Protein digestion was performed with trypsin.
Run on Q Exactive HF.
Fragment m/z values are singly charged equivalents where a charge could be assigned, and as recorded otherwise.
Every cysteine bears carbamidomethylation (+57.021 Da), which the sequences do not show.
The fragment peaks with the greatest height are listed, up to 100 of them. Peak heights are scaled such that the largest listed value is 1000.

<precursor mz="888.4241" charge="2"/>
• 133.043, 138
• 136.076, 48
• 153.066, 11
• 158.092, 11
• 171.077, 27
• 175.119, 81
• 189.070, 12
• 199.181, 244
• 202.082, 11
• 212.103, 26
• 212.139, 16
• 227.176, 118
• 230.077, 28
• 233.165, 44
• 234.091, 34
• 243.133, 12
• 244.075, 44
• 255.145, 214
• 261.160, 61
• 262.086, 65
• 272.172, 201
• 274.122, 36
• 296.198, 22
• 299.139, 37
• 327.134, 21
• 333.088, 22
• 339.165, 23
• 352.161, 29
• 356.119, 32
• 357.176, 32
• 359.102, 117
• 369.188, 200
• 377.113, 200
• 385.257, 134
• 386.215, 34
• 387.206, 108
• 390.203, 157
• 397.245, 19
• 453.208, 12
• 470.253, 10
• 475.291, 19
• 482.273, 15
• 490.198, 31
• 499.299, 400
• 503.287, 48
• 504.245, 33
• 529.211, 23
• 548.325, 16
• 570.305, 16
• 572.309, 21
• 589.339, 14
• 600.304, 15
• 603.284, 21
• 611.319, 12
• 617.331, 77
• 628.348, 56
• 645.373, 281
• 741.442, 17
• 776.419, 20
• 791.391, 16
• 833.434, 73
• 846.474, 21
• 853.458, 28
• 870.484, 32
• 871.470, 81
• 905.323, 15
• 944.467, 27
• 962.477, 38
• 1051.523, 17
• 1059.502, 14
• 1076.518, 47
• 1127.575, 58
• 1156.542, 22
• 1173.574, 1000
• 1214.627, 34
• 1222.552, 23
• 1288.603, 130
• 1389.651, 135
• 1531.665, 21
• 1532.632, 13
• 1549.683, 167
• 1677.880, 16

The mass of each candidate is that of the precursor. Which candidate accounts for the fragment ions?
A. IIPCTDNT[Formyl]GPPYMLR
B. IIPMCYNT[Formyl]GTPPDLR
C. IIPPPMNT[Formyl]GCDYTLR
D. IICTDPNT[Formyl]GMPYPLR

Option D: IICTDPNT[Formyl]GMPYPLR. b and y ions with a match: 7 for A, 3 for B, 3 for C and 15 for D.

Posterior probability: 0.90
What each peak is:
ion	m/z
y10	1173.57
y5	645.37
a2	199.18
CTD internal	377.11
y13	1549.68
Imm-C(cam)	133.04
y12	1389.65
y3	385.26
y11	1288.60
b2	227.18
CTD-H2O internal	359.10
b3	387.21
y1	175.12
y7	833.43
CT internal	262.09
y5-NH3	628.35
Imm-Y	136.08
y9	1076.52
CT-H2O internal	244.08
y8	962.48
IC internal	274.12
CT-CO internal	234.09
ICTD internal	490.20
y8-H2O	944.47
PN internal	212.10
PNT[Formyl]GM internal	529.21
y10-NH3	1156.54
y13-H2O	1531.67
b5	603.28
y6	776.42
y4	548.33
y9-NH3	1059.50
GM internal	189.07
y1-NH3	158.09